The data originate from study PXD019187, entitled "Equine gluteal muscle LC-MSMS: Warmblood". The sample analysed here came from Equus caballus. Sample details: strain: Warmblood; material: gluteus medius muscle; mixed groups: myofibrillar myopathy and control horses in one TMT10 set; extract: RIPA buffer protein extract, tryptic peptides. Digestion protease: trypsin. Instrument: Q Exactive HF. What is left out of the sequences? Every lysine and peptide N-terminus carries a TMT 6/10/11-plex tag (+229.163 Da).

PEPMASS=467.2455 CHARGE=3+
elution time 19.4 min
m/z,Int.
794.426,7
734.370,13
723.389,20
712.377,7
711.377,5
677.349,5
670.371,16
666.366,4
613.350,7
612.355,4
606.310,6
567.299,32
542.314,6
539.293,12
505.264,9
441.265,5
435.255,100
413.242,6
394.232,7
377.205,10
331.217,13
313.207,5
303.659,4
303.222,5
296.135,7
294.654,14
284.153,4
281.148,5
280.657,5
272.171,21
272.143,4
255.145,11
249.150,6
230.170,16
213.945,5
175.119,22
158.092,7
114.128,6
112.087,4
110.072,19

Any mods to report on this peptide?
Reportable modification: yes; oxidation on M1.

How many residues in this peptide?
It contains 11 residues.

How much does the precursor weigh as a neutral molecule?
Computed: 1398.715 Da. Method: (m/z − 1.00728) × 3.

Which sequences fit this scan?
- M[+15.9949]QTAGVTGHPR (0.99)

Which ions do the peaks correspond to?
175.12: y1
272.17: y2
567.30: y5
284.15: y5^2
666.37: y6
723.39: y7
794.43: y8
377.21: b1
505.26: b2
606.31: b3
677.35: b4
734.37: b5
158.09: y1-NH3
255.15: y2-NH3
441.27: b2-CH4SO
542.31: b3-CH4SO
613.35: b4-CH4SO
670.37: b5-CH4SO
296.14: int. TGH
110.07: immonium H
112.09: immonium R-NH3
230.17: intact tag

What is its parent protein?
Mitochondrial coenzyme A transporter SLC25A42 (SLC25A42, A0A9L0TMW0), residues 321 to 331.